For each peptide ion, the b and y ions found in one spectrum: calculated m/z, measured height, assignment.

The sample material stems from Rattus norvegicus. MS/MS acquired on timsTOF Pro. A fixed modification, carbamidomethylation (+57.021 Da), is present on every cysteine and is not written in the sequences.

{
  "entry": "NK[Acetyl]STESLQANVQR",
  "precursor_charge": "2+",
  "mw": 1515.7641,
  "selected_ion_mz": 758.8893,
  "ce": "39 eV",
  "mass": [285.156, 303.178, 372.188, 402.246, 516.289, 587.326, 602.278, 689.310, 715.385, 802.394, 828.469, 915.501, 930.453, 1001.490, 1044.543, 1115.533, 1145.591, 1214.601, 1232.623, 1342.660],
  "I": [53, 47, 39, 29, 66, 100, 31, 16, 64, 16, 23, 48, 36, 27, 26, 22, 13, 15, 35, 8],
  "label": ["b2", "y2", "b3", "y3", "y4", "y5", "b5", "b6", "y6", "b7", "y7", "y8", "b8", "b9", "y9", "b10", "y10", "b11", "y11", "b12"]
}

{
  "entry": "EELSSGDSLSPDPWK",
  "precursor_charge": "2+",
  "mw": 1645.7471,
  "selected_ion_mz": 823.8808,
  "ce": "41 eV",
  "mass": [259.092, 333.192, 372.177, 430.245, 459.209, 642.325, 718.289, 729.357, 805.321, 842.441, 918.405, 929.473, 1005.437, 1044.500, 1101.521, 1102.490, 1188.553, 1217.517, 1275.585, 1388.669, 1517.712],
  "I": [72, 68, 32, 48, 37, 100, 32, 85, 35, 83, 35, 45, 55, 75, 31, 47, 53, 43, 54, 64, 38],
  "label": ["b2", "y2", "b3", "y3", "b4", "y5", "b7", "y6", "b8", "y7", "b9", "y8", "b10", "y9", "y10", "b11", "y11", "b12", "y12", "y13", "y14"]
}

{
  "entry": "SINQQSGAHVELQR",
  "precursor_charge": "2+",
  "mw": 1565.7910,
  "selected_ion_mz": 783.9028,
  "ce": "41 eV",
  "mass": [303.178, 315.166, 443.225, 545.304, 571.283, 644.373, 658.315, 715.337, 781.432, 786.374, 852.469, 909.490, 923.433, 996.522, 1022.501, 1124.581, 1151.544, 1366.682, 1392.687],
  "I": [17, 70, 84, 46, 38, 73, 46, 55, 100, 38, 17, 44, 40, 71, 48, 51, 10, 15, 16],
  "label": ["y2", "b3", "b4", "y4", "b5", "y5", "b6", "b7", "y6", "b8", "y7", "y8", "b9", "y9", "b10", "y10", "b11", "y12", "b13"]
}

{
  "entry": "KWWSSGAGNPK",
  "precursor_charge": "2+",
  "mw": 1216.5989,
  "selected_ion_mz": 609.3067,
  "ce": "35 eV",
  "mass": [244.166, 315.182, 486.267, 501.261, 543.289, 717.353, 860.405, 903.432, 974.448, 1071.501, 1089.511],
  "I": [24, 100, 84, 26, 67, 70, 86, 88, 45, 10, 45],
  "label": ["y2", "b2", "y5", "b3", "y6", "y8", "b8", "y9", "b9", "b10", "y10"]
}

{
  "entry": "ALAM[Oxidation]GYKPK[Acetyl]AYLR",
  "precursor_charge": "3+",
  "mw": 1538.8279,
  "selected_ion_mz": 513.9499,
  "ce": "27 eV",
  "mass": [288.203, 395.235, 403.201, 451.266, 459.282, 522.303, 540.814, 569.324, 642.842, 678.361, 692.409, 734.903, 789.462, 1018.539],
  "I": [23, 35, 16, 27, 66, 22, 14, 100, 49, 51, 19, 18, 28, 3],
  "label": ["y2", "y6^2", "b4", "y3", "y7^2", "y4", "y8^2", "y9^2", "y10^2", "y11^2", "y5", "y12^2", "y6", "b9"]
}